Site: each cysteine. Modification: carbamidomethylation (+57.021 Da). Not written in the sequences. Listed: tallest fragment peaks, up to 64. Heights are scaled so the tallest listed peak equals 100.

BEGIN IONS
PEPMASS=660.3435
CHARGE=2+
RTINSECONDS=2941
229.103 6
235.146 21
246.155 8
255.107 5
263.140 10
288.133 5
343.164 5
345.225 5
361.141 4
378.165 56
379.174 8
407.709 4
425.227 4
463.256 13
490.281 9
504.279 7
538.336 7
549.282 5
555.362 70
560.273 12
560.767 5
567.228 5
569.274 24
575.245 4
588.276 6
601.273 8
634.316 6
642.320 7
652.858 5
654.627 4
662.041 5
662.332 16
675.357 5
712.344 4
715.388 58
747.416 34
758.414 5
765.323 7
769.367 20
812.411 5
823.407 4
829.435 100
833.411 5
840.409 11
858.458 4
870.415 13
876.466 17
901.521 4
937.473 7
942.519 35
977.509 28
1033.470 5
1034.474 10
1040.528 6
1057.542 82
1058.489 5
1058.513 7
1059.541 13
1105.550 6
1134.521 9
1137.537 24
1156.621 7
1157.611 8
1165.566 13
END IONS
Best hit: YVDINCPLVAR (99%)
Molecular formula: C58H94N16O17S
Matched intensity: 54%
Bond coverage: 8 of 10
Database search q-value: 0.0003
Measured neutral mass: 1318.672 Da
Order taken from the database: P7-L8, A10-R11
Peak labels: [(235.15, "a2"), (246.16, "y2"), (263.14, "b2"), (343.16, "DIN internal"), (345.23, "y3"), (378.17, "b3"), (463.26, "y8-NH3²⁺"), (538.34, "y5-NH3"), (555.36, "y5"), (715.39, "y6"), (765.32, "b6"), (812.41, "y7-NH3"), (829.44, "y7"), (942.52, "y8"), (1040.53, "y9-NH3"), (1057.54, "y9"), (1156.62, "y10")]

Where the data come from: Origin (species): Adineta vaga. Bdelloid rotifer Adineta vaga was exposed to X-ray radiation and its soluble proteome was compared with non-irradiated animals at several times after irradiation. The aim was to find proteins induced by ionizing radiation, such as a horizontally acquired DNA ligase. The sample: material: whole animal soluble protein extract. The digesting enzyme was trypsin. The spectra were recorded on timsTOF Pro.